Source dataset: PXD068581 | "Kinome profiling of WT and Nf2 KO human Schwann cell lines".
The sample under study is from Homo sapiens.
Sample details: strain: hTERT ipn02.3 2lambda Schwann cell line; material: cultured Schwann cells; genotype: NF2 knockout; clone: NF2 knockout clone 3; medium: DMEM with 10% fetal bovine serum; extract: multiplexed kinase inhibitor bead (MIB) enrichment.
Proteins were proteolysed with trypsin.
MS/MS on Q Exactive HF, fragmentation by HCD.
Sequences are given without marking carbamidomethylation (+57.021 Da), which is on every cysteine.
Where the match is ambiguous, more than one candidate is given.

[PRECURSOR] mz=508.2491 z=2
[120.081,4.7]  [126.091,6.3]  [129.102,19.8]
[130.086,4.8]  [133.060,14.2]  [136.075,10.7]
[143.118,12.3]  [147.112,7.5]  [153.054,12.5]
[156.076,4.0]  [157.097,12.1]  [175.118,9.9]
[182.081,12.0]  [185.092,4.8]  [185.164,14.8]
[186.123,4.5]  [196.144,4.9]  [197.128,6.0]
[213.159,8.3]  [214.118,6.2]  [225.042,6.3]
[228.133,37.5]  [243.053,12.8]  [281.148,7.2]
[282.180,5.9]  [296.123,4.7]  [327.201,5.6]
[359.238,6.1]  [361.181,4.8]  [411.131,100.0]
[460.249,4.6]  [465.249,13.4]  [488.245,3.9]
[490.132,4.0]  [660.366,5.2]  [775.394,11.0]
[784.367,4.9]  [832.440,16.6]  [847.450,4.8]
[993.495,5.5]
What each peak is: 133.060 y1 +N, 784.367 b7, 214.118 y2-H2O, 143.118 a2, 120.081 F immonium
Sequences that fit:
1. GLSNHFQVN (confidence 0.50)
Precursor neutral mass: 1014.484 Da